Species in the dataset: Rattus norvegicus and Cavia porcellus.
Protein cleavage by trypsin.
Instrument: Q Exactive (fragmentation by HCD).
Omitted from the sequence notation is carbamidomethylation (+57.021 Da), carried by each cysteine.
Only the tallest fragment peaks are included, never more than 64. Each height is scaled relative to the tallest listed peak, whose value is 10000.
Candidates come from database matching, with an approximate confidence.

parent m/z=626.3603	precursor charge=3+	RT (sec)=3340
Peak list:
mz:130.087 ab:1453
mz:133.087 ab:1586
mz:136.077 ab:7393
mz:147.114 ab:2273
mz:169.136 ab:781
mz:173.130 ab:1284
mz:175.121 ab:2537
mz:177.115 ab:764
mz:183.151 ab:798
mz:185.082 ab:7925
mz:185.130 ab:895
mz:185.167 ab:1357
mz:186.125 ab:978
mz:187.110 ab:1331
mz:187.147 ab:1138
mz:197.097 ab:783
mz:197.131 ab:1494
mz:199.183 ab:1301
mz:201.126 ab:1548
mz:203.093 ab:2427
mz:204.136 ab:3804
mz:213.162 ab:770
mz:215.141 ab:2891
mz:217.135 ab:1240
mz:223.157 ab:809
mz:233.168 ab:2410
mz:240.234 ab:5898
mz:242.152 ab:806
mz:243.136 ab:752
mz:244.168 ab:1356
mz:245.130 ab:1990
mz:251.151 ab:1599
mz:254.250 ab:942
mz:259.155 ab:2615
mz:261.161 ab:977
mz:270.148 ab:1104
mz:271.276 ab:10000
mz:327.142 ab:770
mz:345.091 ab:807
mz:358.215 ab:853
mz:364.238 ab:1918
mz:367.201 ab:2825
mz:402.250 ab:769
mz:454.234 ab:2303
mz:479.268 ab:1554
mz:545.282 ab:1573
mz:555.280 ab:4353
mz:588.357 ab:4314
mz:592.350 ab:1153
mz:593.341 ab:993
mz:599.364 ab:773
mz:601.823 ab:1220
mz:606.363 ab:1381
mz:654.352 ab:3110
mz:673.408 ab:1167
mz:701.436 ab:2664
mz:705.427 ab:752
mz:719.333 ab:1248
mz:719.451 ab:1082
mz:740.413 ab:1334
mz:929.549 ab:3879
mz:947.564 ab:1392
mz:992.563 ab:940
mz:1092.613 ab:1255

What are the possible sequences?
ELLLHLIDYLVTSYGK (confidence 0.99)

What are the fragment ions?
130.087	y1-NH3
136.077	imm(Y)
147.114	y1
186.125	y2-H2O
187.110	y2-NH3
204.136	y2
215.141	a2
243.136	b2
364.238	internal-LLH
367.201	y3
454.234	y4
479.268	internal-HLID
555.280	y5
588.357	b5-H2O
606.363	b5
654.352	y6
701.436	b6-H2O
719.451	b6
929.549	b8-H2O
947.564	b8
1092.613	b9-H2O

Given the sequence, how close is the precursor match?
Error +13.0 ppm vs. calculated m/z 626.3521.